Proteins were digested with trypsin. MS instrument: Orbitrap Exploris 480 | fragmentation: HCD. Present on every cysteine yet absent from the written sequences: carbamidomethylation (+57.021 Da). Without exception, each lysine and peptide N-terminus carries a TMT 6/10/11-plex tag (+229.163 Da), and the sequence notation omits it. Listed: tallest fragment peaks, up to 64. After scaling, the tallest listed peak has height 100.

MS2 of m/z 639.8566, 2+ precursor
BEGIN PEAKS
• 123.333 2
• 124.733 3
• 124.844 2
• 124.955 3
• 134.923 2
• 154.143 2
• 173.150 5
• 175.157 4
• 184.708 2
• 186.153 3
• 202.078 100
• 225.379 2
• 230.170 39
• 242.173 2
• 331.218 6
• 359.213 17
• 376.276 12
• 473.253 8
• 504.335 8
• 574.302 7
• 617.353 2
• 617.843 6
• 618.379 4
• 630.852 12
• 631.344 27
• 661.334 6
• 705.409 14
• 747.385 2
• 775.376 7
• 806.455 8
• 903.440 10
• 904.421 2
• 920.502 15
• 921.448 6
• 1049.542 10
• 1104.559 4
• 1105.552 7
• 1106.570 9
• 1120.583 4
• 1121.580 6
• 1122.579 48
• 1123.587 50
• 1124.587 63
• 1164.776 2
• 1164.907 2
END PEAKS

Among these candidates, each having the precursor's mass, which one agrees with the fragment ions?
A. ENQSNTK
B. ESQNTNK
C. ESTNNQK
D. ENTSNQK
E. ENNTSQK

The answer is ENTSNQK, option D. Matched b and y ions stand at 6 for A, 6 for B, 8 for C, 12 for D and 8 for E.

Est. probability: 99%
Interpreted peaks: 230.17: tag ion | 331.22: a1 | 359.21: b1 | 376.28: y1 | 473.25: b2 | 504.34: y2 | 574.30: b3 | 618.38: y3 | 630.85: precursor-H2O 2+ | 631.34: precursor-NH3 2+ | 661.33: b4 | 705.41: y4 | 747.39: a5 | 775.38: b5 | 806.46: y5 | 903.44: b6 | 920.50: y6